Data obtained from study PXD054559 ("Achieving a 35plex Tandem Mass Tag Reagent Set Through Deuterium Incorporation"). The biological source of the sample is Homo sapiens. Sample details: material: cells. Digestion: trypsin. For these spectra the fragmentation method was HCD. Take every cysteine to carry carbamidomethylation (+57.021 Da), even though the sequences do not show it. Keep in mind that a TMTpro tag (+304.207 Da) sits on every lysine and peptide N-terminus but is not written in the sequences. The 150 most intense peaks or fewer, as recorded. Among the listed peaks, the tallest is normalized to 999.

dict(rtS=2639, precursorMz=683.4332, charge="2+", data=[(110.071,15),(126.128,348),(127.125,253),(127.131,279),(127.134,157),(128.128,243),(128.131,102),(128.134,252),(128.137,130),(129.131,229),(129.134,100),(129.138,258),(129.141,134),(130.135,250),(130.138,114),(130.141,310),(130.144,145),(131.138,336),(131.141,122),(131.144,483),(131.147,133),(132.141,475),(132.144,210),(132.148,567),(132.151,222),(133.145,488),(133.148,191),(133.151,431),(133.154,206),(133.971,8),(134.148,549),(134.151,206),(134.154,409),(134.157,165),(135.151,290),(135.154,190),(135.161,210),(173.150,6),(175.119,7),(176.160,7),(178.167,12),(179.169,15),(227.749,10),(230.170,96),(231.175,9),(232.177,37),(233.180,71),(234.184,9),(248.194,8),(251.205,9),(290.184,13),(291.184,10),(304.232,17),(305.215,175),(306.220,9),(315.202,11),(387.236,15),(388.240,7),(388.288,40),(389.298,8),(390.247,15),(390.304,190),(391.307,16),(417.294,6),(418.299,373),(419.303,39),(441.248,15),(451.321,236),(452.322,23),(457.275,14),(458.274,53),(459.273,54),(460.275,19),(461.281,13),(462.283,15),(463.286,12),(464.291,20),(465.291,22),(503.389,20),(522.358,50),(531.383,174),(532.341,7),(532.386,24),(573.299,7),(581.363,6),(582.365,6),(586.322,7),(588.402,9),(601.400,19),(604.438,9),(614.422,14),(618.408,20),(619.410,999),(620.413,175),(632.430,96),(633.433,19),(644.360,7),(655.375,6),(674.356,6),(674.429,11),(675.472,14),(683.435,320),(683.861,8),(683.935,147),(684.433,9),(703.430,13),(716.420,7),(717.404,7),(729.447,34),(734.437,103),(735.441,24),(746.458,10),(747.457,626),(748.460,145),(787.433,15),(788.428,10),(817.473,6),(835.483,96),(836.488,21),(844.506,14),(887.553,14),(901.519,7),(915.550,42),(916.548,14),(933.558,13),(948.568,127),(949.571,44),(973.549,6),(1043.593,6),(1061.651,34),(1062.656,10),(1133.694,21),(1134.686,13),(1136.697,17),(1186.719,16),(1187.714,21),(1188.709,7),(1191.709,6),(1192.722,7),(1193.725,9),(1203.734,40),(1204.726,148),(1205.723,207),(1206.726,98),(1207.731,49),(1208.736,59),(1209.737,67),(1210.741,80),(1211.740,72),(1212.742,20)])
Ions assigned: 619.410 = y3 | 747.457 = b4 | 132.148 = tag reporter | 134.148 = tag reporter | 133.145 = tag reporter | 131.144 = tag reporter | 132.141 = tag reporter | 133.151 = tag reporter | 134.154 = tag reporter | 418.299 = b1 | 126.128 = tag reporter | 131.138 = tag reporter | 683.435 = prec²⁺ | 130.141 = tag reporter | 135.151 = tag reporter | 127.131 = tag reporter | 129.138 = tag reporter | 127.125 = tag reporter | 128.134 = tag reporter | 130.135 = tag reporter | 128.128 = tag reporter | 451.321 = y1 | 129.131 = tag reporter | 132.151 = tag reporter | 135.161 = tag reporter | 132.144 = tag reporter | 134.151 = tag reporter | 133.154 = tag reporter | 133.148 = tag reporter | 390.304 = a1 | 135.154 = tag reporter | 305.215 = tag ion | 620.413 = y3 isotope | 531.383 = b2 | 134.157 = tag reporter | 127.134 = tag reporter | 683.935 = prec²⁺ isotope | 748.460 = b4 isotope | 130.144 = tag reporter | 129.141 = tag reporter | 131.147 = tag reporter | 128.137 = tag reporter | 948.568 = y6 | 131.141 = tag reporter | 130.138 = tag reporter | 734.437 = y4 | 128.131 = tag reporter | 129.134 = tag reporter | 632.430 = b3 | 835.483 = y5 | 522.358 = y2 | 949.571 = y6 isotope | 915.550 = b6 | 419.303 = b1 isotope | 729.447 = b4-H2O | 735.441 = y4 isotope | 532.386 = b2 isotope | 452.322 = y1 isotope | 836.488 = y5 isotope | 503.389 = a2 | 601.400 = y3-H2O | 633.433 = b3 isotope | 391.307 = a1 isotope | 916.548 = b6 isotope | 614.422 = b3-H2O | 887.553 = a6 | 844.506 = b5 | 674.429 = prec-H2O²⁺ | 684.433 = prec²⁺ 2nd isotope | 604.438 = a3 | 306.220 = tag ion isotope | 716.420 = y4-H2O | 717.404 = y4-NH3 | 817.473 = y5-H2O
Candidate peptides: {"ILTDPAK": "99%"}
Modifications: only the fixed ones; Calculated mass: 1364.8524 Da; Error: -0.4 ppm; Intensity explained: 88%; Bond coverage: 6 of 6; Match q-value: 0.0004; Protein: tRNA N(3)-cytidine methyltransferase METTL8, mitochondrial (METTL8, Q9H825); Order not fixed by the main ion series: none